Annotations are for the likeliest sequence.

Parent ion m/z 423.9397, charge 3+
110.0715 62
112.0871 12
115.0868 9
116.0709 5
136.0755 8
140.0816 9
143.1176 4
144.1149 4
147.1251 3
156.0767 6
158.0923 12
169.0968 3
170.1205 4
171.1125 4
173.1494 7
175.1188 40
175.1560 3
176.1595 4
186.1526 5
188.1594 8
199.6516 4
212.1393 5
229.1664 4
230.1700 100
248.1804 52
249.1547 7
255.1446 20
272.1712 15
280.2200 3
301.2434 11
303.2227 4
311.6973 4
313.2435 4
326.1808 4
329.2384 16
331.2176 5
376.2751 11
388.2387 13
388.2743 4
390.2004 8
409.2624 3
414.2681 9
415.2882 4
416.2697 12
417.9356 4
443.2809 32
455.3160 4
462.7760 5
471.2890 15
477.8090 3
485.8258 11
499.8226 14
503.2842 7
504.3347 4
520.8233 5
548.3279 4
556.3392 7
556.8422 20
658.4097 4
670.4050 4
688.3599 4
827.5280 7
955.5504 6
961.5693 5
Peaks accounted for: immonium R-NH3 112.0871, y1-NH3 158.0923, y1 175.1188, whole tag 230.1700, y2-NH3 255.1446, y2 272.1712, a1 301.2434, b1 329.2384, y5^2 414.2681, a2 415.2882, precursor-H2O^3 417.9356, b2 443.2809, y6-NH3^2 462.7760, y6^2 471.2890, b5^2 499.8226, internal NPTK(tmt) 670.4050, y5 827.5280
Candidates:
1. (tmt)-VNPTK(tmt)PR	0.90
Elemental formula: C51[13C]8H102N14[15N]2O14
Matched intensity: 46%
Bond coverage: 4 of 6
From protein: Selenoprotein H (SELENOH, Q8IZQ5)
Precursor neutral mass: 1268.797 Da

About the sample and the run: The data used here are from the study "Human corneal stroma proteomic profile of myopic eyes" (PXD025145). Species: Homo sapiens. Recorded for this sample: run type: fraction series; material: corneal stroma tissue (surgical lenticule); clinical group: myopia; tmt channels: low myopia (3 pools) and high myopia (3 pools); fraction: fraction 14. Enzyme used for proteolysis: trypsin. Fragmentation was carried out by HCD, with Q Exactive as the instrument.